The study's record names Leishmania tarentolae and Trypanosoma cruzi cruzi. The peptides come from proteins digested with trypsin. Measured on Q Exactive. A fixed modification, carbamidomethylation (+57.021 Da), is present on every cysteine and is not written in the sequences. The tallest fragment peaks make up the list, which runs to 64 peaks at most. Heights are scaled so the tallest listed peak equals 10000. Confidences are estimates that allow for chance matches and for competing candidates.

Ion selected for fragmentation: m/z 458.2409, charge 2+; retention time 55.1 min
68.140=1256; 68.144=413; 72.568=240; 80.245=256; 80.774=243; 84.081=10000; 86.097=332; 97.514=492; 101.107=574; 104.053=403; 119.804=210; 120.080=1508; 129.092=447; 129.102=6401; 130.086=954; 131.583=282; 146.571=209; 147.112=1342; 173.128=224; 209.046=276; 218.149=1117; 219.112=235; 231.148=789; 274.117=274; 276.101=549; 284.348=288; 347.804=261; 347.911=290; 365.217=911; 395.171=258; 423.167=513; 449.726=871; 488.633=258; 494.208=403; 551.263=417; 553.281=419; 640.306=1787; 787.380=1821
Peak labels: 147.112: y1+ +K | 218.149: y2+ +A | 365.217: y3+ +F | 553.281: y5+ +GM | 640.306: y6+ +S | 787.380: y7+ +F | 551.263: b5+ | 129.102: y1-H2O+ | 130.086: y1-NH3+ | 101.107: a1+ | 449.726: precursor-NH3++ | 276.101: SGM internal | 423.167: FSGM internal | 84.081: immonium K-NH3 | 104.053: immonium M | 120.080: immonium F
Interpretation: KFSGMFAK [very high, 99%]
Modified residues: none; Elemental formula: C43H66N10O10S; Precursor error: -1.3 ppm; Explained intensity: 79%; Bonds covered: 6 of 7; Precursor neutral mass: 914.467 Da; Order taken from the database: G4-M5